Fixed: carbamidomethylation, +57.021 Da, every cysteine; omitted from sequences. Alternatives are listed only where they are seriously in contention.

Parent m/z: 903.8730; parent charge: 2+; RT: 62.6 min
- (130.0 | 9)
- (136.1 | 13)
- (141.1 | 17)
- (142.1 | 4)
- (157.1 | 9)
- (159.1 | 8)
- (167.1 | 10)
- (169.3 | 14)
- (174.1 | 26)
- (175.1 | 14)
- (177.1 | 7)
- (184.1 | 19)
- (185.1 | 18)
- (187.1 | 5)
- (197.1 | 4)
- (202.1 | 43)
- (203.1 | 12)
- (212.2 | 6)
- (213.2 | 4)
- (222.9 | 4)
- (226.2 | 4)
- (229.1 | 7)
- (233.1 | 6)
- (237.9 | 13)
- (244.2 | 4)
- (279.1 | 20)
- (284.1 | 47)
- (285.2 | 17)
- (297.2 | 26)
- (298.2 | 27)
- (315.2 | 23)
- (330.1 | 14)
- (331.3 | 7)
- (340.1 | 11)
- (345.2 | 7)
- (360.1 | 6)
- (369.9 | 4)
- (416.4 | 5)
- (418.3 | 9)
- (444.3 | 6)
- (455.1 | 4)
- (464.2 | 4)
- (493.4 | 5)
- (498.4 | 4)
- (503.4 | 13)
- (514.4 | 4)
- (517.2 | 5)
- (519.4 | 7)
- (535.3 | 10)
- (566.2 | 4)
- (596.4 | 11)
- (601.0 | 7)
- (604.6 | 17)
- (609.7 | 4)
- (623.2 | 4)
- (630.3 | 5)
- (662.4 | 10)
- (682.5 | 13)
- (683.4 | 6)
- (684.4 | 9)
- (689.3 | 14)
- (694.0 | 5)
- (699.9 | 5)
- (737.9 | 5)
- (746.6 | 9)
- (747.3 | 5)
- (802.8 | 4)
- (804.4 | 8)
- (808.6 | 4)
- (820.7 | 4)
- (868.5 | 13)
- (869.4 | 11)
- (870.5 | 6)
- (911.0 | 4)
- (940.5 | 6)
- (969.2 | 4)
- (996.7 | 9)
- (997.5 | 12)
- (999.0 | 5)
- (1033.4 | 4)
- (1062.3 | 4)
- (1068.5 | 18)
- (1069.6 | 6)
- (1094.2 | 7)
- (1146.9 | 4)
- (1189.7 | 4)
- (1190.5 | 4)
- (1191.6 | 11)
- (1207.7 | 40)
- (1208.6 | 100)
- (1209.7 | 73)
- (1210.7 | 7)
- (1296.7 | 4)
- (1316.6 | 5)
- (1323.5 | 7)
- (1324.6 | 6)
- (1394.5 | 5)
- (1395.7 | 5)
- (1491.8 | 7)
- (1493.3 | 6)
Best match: EMSYNNYTDADAAWR
Chance of being right: 0.90
Modified residues: none | Monoisotopic mass: 1805.7315 Da | Mass error: -0.0 ppm | Bonds covered: 5 of 14 | Species: Mycolicibacterium smegmatis | Observed mass: 1805.731 Da | Order not shown by the fragments: E1-Y4, Y7-T8, A10-D11, A12-R15
Fragment matches: 503.4 y4, 689.3 y6, 804.4 y7, 1068.5 y9, 1296.7 y11, 157.1 y1-H2O, 330.1 b3-H2O, 233.1 a2, 136.1 imm. Y, 159.1 imm. W, 1069.6 y9 M+1

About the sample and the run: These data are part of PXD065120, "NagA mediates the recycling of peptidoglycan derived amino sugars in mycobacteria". organism=Mycolicibacterium smegmatis. Sample conditions: material: whole cells; medium: Middlebrook 7H9; time: mid-exponential phase (OD600 0.8); genotype: wild type. The sample was digested using trypsin. Instrument of acquisition: Orbitrap Fusion. Fragment m/z values are accurate only to about 0.5.